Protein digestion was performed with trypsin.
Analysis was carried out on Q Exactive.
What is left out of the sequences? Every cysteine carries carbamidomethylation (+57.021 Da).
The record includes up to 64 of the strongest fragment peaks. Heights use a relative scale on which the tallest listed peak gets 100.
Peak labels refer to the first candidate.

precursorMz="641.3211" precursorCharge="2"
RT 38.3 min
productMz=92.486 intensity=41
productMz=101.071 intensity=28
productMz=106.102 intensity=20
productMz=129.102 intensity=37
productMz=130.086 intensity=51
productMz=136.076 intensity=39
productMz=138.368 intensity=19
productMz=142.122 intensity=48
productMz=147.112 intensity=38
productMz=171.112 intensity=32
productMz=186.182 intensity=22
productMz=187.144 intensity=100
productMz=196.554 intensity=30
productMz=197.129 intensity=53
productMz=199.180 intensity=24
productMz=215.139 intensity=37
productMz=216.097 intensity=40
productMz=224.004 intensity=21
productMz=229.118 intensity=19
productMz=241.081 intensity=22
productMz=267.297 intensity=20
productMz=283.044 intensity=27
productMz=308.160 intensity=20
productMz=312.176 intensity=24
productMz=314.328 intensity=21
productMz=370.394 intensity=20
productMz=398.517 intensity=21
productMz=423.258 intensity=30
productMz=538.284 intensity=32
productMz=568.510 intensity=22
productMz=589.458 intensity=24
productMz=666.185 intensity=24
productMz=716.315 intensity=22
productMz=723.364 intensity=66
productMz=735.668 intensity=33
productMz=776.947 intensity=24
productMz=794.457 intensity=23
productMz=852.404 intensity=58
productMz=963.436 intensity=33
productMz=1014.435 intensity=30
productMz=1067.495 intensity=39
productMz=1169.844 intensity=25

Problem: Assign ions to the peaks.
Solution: 147.11: y1; 423.26: y3; 538.28: y4; 723.36: y6; 852.40: y7; 1067.50: y9; 215.14: b2; 129.10: y1-H2O; 130.09: y1-NH3; 963.44: y8-NH3; 197.13: b2-H2O; 187.14: a2; 216.10: int. SQ; 101.07: imm(Q); 136.08: imm(Y)

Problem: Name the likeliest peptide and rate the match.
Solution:
* ITSQEGQDYLK 99%

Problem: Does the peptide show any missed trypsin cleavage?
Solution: No site was missed.

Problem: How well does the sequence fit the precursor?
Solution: Compared with the calculated m/z (641.3197), the error amounts to +2.2 ppm.

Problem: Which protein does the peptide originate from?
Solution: RNA-splicing ligase RtcB homolog (RTCB, A0A671WMT3), residues 298 to 308.